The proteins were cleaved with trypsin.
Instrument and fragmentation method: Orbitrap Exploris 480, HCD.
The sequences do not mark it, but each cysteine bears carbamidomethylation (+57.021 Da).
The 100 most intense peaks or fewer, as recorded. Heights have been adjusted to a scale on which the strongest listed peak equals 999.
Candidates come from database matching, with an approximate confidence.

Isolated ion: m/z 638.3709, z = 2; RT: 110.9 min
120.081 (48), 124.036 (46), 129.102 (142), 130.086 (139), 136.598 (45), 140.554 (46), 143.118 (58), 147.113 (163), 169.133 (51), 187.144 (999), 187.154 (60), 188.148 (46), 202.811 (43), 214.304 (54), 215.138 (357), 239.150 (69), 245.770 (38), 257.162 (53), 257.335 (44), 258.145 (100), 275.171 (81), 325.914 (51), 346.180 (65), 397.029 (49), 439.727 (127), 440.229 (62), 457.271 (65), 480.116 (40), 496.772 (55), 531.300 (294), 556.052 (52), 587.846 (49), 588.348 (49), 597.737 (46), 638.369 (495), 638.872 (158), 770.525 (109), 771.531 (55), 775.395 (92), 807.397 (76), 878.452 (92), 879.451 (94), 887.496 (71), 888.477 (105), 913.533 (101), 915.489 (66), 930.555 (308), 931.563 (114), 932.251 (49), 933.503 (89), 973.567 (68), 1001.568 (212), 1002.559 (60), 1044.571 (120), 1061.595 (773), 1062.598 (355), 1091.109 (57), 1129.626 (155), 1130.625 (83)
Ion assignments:
y1-H2O 129.102
y1-NH3 130.086
y1 147.113
a2 187.144
a2 iso1 188.148
b2 215.138
y2-H2O 257.162
y2-NH3 258.145
y2 275.171
b3 346.180
y7-NH3²⁺ 457.271
y8²⁺ 531.300
y9²⁺ 587.846
y9²⁺ iso1 588.348
prec²⁺ 638.369
prec²⁺ iso1 638.872
y6 770.525
y6 iso1 771.531
b6 775.395
b7 888.477
y7-NH3 913.533
y7 930.555
y7 iso1 931.563
a8 973.567
b8 1001.568
y8-NH3 1044.571
y8 1061.595
y8 iso1 1062.598
b9 1129.626
b9 iso1 1130.625
Proposed sequence: TLMCLRILQK
Estimated confidence: 90%
PTMs: only the fixed ones | Formula: C55H102N16O14S2 | Calculated monoisotopic mass: 1274.7203 Da | Mass error: +5.5 ppm | Share of listed intensity explained: 77% | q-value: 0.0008 | Cleavage: one end was not made by the enzyme | Residues the ladder does not order: L5-R6